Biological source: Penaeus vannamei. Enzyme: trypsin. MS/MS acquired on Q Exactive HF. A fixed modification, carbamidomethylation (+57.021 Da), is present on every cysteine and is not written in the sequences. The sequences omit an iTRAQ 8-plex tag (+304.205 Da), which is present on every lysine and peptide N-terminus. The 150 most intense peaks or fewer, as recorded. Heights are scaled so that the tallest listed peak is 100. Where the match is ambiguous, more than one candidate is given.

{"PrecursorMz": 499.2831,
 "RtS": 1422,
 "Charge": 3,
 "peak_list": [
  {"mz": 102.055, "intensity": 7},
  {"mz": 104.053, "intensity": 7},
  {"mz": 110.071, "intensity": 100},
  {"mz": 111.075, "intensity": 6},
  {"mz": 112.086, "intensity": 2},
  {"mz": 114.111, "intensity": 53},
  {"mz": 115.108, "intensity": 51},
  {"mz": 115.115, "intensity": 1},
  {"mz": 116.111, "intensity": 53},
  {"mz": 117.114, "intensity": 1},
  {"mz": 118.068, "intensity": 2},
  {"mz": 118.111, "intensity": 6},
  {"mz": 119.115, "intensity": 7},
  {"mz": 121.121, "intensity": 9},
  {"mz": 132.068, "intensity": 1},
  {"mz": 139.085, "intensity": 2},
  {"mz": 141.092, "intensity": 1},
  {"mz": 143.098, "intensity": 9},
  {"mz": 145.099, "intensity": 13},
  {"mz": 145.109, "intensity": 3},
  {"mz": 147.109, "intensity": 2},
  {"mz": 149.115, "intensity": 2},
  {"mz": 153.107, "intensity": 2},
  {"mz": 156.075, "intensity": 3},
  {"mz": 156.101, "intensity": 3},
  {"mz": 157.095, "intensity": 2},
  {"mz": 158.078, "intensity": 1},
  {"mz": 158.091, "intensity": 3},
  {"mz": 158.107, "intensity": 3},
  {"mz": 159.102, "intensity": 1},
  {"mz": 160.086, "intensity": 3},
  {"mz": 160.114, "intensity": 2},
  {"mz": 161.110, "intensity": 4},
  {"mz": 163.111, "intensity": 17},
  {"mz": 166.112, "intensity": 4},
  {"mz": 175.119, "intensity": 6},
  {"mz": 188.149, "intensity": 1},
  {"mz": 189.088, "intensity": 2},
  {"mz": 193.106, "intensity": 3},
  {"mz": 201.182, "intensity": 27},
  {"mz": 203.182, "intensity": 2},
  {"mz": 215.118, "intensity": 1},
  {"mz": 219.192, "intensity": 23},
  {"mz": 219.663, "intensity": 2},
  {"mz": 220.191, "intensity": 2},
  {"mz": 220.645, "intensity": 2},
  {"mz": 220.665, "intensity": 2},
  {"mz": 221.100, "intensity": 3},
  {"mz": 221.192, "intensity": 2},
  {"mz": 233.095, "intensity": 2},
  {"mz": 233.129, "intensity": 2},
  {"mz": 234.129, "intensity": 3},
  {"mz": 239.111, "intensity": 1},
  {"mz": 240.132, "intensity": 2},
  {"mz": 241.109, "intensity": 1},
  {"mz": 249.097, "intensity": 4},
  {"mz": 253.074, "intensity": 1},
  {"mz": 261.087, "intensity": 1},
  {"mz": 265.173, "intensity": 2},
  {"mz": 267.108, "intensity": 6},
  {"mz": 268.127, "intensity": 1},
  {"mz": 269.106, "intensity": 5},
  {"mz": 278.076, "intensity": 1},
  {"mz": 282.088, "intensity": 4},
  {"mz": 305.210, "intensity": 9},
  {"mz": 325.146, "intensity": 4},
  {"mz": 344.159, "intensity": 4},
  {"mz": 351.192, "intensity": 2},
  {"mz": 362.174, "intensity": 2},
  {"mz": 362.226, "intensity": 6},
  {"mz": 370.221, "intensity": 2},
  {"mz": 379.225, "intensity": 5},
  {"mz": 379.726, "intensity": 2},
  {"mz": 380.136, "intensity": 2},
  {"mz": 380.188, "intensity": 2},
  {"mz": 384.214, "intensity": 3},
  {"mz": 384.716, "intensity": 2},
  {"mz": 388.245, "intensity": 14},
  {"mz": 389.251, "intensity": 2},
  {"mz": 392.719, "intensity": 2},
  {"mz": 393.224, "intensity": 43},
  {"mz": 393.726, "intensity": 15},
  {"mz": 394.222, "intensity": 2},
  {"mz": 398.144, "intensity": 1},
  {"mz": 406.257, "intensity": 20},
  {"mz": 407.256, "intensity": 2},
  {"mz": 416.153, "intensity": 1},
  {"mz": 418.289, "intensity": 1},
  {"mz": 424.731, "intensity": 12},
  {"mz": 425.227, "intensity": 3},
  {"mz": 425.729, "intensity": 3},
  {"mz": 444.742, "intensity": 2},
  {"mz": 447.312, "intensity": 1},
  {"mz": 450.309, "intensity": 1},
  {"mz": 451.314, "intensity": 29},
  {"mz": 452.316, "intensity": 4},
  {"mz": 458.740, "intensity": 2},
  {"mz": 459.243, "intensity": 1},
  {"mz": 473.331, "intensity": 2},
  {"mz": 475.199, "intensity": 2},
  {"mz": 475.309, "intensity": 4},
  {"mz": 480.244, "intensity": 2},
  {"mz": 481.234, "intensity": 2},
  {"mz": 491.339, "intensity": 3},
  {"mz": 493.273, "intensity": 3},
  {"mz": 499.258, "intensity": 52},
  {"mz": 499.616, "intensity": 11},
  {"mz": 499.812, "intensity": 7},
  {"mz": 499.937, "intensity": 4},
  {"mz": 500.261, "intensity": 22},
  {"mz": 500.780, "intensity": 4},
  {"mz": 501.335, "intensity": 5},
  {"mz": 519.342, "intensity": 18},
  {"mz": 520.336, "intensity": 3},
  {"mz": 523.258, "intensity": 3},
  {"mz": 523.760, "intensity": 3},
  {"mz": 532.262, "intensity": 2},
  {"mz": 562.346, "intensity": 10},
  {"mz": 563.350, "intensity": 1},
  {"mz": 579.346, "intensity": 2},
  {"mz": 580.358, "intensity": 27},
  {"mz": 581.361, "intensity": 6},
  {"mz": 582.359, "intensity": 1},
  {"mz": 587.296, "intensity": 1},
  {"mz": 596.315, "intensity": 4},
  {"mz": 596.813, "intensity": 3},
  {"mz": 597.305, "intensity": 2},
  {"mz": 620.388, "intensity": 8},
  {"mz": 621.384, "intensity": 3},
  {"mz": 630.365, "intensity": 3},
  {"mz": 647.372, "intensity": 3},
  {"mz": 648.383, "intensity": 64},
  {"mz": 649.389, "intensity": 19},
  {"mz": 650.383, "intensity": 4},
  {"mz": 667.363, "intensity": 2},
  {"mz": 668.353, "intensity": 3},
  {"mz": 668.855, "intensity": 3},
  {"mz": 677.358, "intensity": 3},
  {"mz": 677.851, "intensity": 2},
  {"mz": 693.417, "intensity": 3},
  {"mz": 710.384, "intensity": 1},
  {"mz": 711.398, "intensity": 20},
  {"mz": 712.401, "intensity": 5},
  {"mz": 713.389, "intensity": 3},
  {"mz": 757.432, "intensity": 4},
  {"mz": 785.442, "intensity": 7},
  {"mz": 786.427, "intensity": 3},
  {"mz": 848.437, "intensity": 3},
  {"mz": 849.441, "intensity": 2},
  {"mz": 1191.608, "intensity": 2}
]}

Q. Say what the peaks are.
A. E immonium 102.06; M immonium 104.05; H immonium 110.07; H immonium M+1 111.08; tag reporter 114.11; tag reporter 115.11; tag reporter 115.12; tag reporter 116.11; tag reporter 117.11; tag reporter 118.11; tag reporter 119.12; tag reporter 121.12; internal ME-28 233.10; internal EH-28 239.11; internal HM-28 241.11; internal EH-18 249.10; internal ME 261.09; internal EH 267.11; internal HM 269.11; tag ion 305.21; internal EHM-18 380.14; internal IEH 380.19; b4(2+) 393.22; b4(2+) M+1 393.73; internal EHM 398.14; b1 406.26; y4(2+) 424.73; y1 451.31; y1 M+1 452.32; b5(2+) 458.74; b5(2+) M+1 459.24; y5-18(2+) 480.24; b2-18 501.34; b2 519.34; y2-18 562.35; y2-18 M+1 563.35; y2 580.36; y2 M+1 581.36; y2 M+2 582.36; a3 620.39; b3 648.38; b3 M+1 649.39; y3 711.40; y3 M+1 712.40; b4 785.44

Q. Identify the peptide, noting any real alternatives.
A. TIEHMEK
Chance of being right: 0.99